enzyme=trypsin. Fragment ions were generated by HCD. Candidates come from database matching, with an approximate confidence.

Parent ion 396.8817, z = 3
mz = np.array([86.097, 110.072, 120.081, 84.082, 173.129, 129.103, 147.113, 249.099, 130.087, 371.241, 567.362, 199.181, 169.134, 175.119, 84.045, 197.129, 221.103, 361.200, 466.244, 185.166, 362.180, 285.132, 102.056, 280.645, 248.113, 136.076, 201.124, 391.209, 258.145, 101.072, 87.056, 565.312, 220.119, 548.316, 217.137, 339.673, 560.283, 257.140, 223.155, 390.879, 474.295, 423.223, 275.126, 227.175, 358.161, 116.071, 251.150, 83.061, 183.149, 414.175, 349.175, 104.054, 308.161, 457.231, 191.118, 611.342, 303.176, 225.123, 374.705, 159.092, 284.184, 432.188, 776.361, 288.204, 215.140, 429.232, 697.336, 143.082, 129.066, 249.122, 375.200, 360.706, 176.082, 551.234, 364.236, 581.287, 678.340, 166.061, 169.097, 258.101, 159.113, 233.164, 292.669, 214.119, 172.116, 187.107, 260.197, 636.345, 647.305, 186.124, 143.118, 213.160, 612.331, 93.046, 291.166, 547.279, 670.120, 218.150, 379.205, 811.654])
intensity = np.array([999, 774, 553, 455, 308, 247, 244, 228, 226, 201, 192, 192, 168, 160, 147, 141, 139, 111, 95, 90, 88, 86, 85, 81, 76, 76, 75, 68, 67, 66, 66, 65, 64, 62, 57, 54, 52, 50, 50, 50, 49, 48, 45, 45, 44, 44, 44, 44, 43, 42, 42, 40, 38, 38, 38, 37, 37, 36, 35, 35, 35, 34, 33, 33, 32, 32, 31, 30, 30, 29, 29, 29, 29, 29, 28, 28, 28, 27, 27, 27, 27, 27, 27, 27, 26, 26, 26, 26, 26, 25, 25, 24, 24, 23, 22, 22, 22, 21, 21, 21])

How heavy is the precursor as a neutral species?
The m/z less the proton mass (1.00728), all multiplied by 3, is 1187.623 Da.

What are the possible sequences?
QHLIHHFEK, probability 99%

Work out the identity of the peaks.
84.045: Imm-E-18, 84.082: Imm-K-17, 86.097: Imm-L/I, 101.072: a1, 102.056: Imm-E, 110.072: Imm-H, 120.081: Imm-F, 129.103: y1-18, 130.087: y1-17, 147.113: y1, 199.181: internal LI-28, 223.155: internal HL-28, 227.175: internal LI, 248.113: b2-18, 249.099: b2-17, 251.150: internal HL, 257.140: internal HF-28, 258.145: y2-18, 275.126: internal HH, 280.645: y4^2, 285.132: internal HF, 349.175: y5^2, 361.200: b3-18, 362.180: b3-17, 364.236: internal HLI, 374.705: b6-18^2, 375.200: b6-17^2, 379.205: b3, 390.879: p-18^3, 391.209: p-17^3, 414.175: internal HFE, 423.223: y3, 551.234: internal HHFE, 560.283: y4, 611.342: b5-18, 612.331: b5-17, 697.336: y5

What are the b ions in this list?
b3.